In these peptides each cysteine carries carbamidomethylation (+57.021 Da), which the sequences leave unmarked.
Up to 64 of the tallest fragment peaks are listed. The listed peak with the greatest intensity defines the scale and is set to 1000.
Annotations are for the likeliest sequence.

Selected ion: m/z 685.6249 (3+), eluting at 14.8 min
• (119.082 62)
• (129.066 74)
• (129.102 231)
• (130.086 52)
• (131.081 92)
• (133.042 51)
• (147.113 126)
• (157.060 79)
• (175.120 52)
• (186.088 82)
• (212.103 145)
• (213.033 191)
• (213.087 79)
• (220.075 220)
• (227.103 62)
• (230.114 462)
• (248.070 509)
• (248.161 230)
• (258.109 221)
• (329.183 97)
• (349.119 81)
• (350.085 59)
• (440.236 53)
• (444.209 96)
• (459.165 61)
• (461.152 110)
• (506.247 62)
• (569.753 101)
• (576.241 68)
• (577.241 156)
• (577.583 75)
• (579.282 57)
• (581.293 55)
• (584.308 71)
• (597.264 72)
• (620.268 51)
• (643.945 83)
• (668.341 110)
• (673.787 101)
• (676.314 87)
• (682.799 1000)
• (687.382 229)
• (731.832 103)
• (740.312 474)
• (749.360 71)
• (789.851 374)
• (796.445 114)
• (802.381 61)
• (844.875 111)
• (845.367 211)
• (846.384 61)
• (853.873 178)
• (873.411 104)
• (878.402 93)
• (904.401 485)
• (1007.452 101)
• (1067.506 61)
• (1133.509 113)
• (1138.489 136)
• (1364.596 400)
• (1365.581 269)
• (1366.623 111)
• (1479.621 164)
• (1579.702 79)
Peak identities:
129.102 → y1-H2O
130.086 → y1-NH3
133.042 → immonium C(cam)
147.113 → y1
212.103 → int(TQ-H2O)
213.087 → int(DP)
220.075 → a2
227.103 → int(PE)
230.114 → int(TQ)
248.070 → b2
248.161 → y2
329.183 → int(TQV)
349.119 → b3
444.209 → int(TQVD)
459.165 → b4-H2O
506.247 → y4
569.753 → y9^2
576.241 → b5
673.787 → y11-H2O^2
682.799 → y11^2
740.312 → y12^2
749.360 → y6
789.851 → y13^2
844.875 → y14-H2O^2
845.367 → y14-NH3^2
853.873 → y14^2
878.402 → y7
904.401 → y15^2
1007.452 → y8
1138.489 → y9
1364.596 → y11
1479.621 → y12
Candidates:
- SCTQVDPEMEEKDEETK: very high
PTMs: only the fixed ones
Chemical formula: C81H131N21O37S2
Calculated mass: 2053.8456 Da
Precursor mass error: +3.5 ppm
Share of listed intensity explained: 67%
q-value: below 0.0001
Source protein: Fibronectin type-III domain-containing protein 3A (Fndc3a, Q8BX90)
Species: Mus musculus
Order taken from the database: S1-C2, P7-E8, K12-D13

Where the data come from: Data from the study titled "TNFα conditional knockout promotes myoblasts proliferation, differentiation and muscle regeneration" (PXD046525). Organism(s): Mus musculus. Sample conditions: material: primary myoblasts; genotype: floxed control (Tnf flox); time: 2 days differentiation; extract: cytoplasmic protein fraction. Protease for the digest: trypsin. Tandem mass spectra were obtained on Orbitrap Exploris 480 by means of HCD fragmentation.